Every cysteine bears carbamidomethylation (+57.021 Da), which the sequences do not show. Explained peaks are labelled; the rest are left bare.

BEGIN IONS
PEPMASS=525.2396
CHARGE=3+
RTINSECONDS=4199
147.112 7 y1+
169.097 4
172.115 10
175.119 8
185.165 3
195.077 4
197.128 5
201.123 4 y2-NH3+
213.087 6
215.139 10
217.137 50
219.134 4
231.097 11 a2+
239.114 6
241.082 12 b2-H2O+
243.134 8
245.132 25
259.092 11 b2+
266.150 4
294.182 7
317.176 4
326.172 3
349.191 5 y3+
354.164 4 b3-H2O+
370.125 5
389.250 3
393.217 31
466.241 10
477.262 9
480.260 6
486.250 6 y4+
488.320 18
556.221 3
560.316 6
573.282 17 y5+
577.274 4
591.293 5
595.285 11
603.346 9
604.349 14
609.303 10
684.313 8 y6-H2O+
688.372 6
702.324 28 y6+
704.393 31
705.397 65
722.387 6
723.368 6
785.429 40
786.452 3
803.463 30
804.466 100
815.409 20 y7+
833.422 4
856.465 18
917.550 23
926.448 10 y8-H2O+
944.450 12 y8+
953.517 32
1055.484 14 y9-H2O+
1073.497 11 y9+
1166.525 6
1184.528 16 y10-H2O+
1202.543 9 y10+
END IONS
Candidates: {"EEIEEEIESHMAK": "99%"}
Modifications: none | Monoisotopic mass: 1572.6978 Da | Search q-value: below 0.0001 | Neutral mass: 1572.697 Da | Residues whose order the peaks leave open: M11-A12

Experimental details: Digest: trypsin. Analysis was carried out on Orbitrap Fusion Lumos.